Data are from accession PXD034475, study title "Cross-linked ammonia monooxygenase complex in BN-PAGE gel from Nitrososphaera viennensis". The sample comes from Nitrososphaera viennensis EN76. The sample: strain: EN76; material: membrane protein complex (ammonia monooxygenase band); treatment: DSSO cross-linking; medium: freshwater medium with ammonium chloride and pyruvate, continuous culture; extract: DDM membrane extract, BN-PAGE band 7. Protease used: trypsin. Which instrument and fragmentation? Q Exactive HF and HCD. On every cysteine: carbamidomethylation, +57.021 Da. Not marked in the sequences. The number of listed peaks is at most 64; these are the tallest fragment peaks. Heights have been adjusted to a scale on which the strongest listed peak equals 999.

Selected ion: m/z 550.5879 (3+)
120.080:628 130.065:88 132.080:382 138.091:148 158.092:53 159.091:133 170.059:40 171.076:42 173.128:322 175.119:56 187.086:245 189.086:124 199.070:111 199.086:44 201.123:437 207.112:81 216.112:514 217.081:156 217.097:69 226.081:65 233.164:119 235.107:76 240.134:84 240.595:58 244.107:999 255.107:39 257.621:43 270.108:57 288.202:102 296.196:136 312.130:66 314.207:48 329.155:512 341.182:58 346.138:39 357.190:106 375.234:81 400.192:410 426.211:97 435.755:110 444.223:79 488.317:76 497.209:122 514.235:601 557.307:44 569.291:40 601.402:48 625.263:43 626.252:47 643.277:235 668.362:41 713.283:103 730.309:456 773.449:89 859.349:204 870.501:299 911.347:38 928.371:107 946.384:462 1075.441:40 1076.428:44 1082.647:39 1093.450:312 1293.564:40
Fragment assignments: 175.12 is y1, 329.16 is y3, 400.19 is y4, 514.24 is y5, 257.62 is y5²⁺, 643.28 is y6, 730.31 is y7, 859.35 is y8, 946.38 is y9, 1093.45 is y10, 1293.56 is y12, 244.11 is b2, 357.19 is b3, 444.22 is b4, 557.31 is b5, 158.09 is y1-NH3, 255.11 is y2-NH3, 312.13 is y3-NH3, 497.21 is y5-NH3, 625.26 is y6-H2O, 626.25 is y6-NH3, 713.28 is y7-NH3, 928.37 is y9-H2O, 1075.44 is y10-H2O, 1076.43 is y10-NH3, 426.21 is b4-H2O, 216.11 is a2, 173.13 is LS-CO internal, 189.09 is SE-CO internal, 199.07 is SE-H2O internal, 201.12 is LS internal, 207.11 is FS-CO internal, 217.08 is SE internal, 217.10 is FS-H2O internal, 226.08 is AGN[Ammonia-loss] internal, 235.11 is FS internal, 296.20 is LSL-H2O internal, 314.21 is LSL internal, 120.08 is imm. F, 159.09 is imm. W
Suggested sequence: GWLSLFSESENAGN[Ammonia-loss]R [moderate]
Precursor neutral mass: 1648.742 Da